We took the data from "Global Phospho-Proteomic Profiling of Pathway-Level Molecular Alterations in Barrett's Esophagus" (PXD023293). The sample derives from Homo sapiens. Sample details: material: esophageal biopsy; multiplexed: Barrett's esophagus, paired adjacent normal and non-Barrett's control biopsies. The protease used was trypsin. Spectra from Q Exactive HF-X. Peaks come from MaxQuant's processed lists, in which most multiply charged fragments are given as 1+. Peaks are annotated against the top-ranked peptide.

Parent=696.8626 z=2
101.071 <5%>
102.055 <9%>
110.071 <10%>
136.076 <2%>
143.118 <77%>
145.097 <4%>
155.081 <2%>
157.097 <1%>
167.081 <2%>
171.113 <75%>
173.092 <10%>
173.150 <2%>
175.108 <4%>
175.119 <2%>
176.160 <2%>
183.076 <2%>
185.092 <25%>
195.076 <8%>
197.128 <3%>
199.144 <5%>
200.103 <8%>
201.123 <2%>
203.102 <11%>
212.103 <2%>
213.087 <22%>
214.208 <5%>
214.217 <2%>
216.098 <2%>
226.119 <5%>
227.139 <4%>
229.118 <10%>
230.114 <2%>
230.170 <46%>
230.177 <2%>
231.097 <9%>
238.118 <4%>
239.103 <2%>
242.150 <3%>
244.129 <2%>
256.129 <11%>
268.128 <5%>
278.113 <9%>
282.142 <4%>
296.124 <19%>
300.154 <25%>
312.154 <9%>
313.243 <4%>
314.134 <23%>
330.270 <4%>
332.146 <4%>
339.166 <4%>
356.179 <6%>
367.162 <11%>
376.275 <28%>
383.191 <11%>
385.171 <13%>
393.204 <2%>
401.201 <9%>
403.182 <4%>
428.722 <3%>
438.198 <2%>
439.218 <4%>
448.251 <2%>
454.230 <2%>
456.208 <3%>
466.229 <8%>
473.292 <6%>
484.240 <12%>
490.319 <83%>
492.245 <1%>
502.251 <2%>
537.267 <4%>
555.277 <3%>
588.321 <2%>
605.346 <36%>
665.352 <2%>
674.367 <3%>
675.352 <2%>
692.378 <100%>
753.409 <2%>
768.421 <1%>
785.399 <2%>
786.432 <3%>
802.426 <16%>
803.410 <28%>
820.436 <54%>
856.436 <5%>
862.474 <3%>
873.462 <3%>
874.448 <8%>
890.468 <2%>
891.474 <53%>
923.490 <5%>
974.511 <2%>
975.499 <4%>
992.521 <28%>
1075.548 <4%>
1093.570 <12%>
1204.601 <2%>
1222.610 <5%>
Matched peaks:
y1	376.275
y2	490.319
y3	605.346
y4	692.378
y5	820.436
y6	891.474
y7	992.521
y8	1093.570
y9	1222.610
b2	171.113
b3	300.154
b4	401.201
b5	502.251
y2-NH3	473.292
y3-NH3	588.321
y4-H2O	674.367
y4-NH3	675.352
y5-H2O	802.426
y5-NH3	803.410
y6-H2O	873.462
y6-NH3	874.448
y7-H2O	974.511
y7-NH3	975.499
y8-H2O	1075.548
y9-H2O	1204.601
b3-H2O	282.142
b4-H2O	383.191
b5-H2O	484.240
b6-H2O	555.277
a2	143.118
internal TA-CO	145.097
internal TA-H2O	155.081
internal TA	173.092
internal TT-CO	175.108
internal TT-H2O	185.092
internal AQ	200.103
internal VE-CO	201.123
internal TT	203.102
internal ET-H2O	213.087
internal QS	216.098
internal VE	229.118
internal ET	231.097
internal ETT-H2O	314.134
internal ETT	332.146
internal ETTA	403.182
immonium Q	101.071
immonium E	102.055
whole tag	230.170
Putative IDs:
  AVETTAQSDNK(tmt) (very high)
Modifications: a TMT 6/10/11-plex tag on K11
Elemental formula: C54[13C]4H98N15[15N]O23
Monoisotopic mass: 1391.7095 Da
Intensity explained: 80%
Bond coverage: 9 of 10
Organism: Homo sapiens
Measured neutral mass: 1391.711 Da